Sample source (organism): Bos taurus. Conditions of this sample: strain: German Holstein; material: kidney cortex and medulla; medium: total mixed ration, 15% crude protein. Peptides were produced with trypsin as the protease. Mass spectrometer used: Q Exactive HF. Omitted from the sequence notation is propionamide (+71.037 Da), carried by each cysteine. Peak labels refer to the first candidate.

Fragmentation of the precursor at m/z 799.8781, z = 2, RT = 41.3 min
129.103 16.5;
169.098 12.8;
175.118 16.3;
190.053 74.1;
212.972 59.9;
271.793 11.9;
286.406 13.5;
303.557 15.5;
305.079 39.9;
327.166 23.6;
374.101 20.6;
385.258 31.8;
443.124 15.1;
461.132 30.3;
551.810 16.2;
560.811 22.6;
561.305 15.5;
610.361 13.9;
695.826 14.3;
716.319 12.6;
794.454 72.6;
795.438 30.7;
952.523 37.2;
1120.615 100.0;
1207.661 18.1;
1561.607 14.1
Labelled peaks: y1 +R 175.12, y3 +PL 385.26, y5 +PQ 610.36, y7 +PS 794.45, y9 +GT 952.52, y11 +PA 1120.62, y11^2 560.81, y12 +S 1207.66, b1 +(+42.01)-M(+15.99) 190.05, b2 +D 305.08, y11-H2O^2 551.81, b3-H2O 374.10, b4-H2O 461.13, int. PA 169.10, int. PAGT 327.17
Peptide candidates: {"(+42.01)-M(+15.99)DSSPAGTPSPQPLR": 0.99}
Modified residues: acetylation on the N-terminus and oxidation on M1
Calculated mass: 1597.7406 Da
Share of listed intensity explained: 71%
Bond coverage: 9 of 14
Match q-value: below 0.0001
Protein: non-specific serine/threonine protein kinase (SGK2, A0A3Q1MCB9)
Protein positions: 1-15
Protein's organism: Bos taurus
Neutral mass: 1597.742 Da
Order taken from the database: P5-A6, G7-T8, P9-S10, P11-Q12, P13-L14